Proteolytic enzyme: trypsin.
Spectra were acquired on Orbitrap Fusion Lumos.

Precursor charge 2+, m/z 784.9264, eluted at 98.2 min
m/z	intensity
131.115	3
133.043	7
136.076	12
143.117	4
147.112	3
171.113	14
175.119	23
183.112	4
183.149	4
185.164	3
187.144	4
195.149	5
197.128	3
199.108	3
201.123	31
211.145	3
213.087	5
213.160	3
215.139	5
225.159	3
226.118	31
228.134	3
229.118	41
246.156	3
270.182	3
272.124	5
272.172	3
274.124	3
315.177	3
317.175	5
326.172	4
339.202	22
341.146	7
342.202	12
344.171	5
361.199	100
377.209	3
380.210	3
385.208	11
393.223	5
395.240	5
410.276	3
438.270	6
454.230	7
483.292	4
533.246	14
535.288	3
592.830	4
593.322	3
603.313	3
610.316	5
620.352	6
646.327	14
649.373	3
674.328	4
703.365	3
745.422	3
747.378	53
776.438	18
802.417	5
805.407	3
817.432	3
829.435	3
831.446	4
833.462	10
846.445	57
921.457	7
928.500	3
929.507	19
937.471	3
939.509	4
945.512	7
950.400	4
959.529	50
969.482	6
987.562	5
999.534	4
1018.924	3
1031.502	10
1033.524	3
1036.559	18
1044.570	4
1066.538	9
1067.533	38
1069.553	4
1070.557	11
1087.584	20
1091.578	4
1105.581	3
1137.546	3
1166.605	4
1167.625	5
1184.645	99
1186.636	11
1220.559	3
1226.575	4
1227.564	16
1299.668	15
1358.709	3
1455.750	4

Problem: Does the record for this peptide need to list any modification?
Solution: No modification to report.

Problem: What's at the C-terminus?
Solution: Arginine (R)

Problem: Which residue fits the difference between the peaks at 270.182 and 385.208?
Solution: It works out to 115.026, which fits aspartate (D) (residue mass 115.027).

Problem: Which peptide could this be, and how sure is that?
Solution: IGVDPQLVTLGDWR [almost certain]

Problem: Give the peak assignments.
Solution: {"a2": 143.117, "b2": 171.113, "y1": 175.119, "int VT-H2O": 183.112, "int LV-CO": 185.164, "int TL-CO": 187.144, "int TL-H2O": 197.128, "int VT": 201.123, "int DP": 213.087, "int LV": 213.160, "int TL": 215.139, "int PQ": 226.118, "b3": 270.182, "int GVD": 272.124, "int PQL": 339.202, "int DPQ": 341.146, "y2-NH3": 344.171, "y2": 361.199, "b4": 385.208, "int PQLV": 438.270, "int DPQL": 454.230, "y4": 533.246, "y9-H2O^2+": 535.288, "y10^2+": 592.830, "b6": 610.316, "y5": 646.327, "y6": 747.378, "y7": 846.445, "y8": 959.529, "y9-NH3": 1070.557, "y9": 1087.584, "y10-NH3": 1167.625, "y10": 1184.645, "y11": 1299.668, "y13": 1455.750}

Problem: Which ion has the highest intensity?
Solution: Ion: y2. m/z: 361.199. Corresponds to the last 2 residues (WR), charge 1+.

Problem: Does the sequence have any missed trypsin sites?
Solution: The peptide contains none.

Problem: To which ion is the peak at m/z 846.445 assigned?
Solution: The peak at m/z 846.445 comes from y7, that is, the last 7 residues (VTLGDWR), charge 1+.

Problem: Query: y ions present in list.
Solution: y1, y2, y4, y5, y6, y7, y8, y9, y10, y11 and y13.